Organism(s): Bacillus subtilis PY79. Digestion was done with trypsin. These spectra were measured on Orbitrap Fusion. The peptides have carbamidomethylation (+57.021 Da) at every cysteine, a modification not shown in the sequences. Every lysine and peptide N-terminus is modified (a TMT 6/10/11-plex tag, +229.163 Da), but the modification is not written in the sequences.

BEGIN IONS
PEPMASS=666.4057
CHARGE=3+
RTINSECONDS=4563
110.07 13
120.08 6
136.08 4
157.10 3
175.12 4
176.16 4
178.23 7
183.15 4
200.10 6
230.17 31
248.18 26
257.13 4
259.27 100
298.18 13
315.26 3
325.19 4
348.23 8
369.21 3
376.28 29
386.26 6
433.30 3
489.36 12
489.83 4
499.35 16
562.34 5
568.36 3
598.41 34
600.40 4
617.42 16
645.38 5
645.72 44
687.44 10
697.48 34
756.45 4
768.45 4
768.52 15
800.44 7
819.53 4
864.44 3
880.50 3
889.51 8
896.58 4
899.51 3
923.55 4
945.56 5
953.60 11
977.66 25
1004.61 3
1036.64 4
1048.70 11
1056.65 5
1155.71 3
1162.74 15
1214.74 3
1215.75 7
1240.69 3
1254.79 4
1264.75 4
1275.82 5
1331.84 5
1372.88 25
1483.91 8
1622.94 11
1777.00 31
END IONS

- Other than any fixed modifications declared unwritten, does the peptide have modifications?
  Nope.

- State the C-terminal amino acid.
  K, that is, lysine.

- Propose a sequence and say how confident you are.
  GVLVVAQGVDNVQIK
Confidence in the match: 0.90
Competing matches: none close

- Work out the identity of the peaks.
  376.28 [y1], 489.36 [y2], 617.42 [y3], 945.56 [y6], 386.26 [b2], 499.35 [b3], 598.41 [b4], 697.48 [b5], 768.52 [b6], 896.58 [b7], 953.60 [b8], 600.40 [y3-NH3], 257.13 [int AQG], 230.17 [whole tag]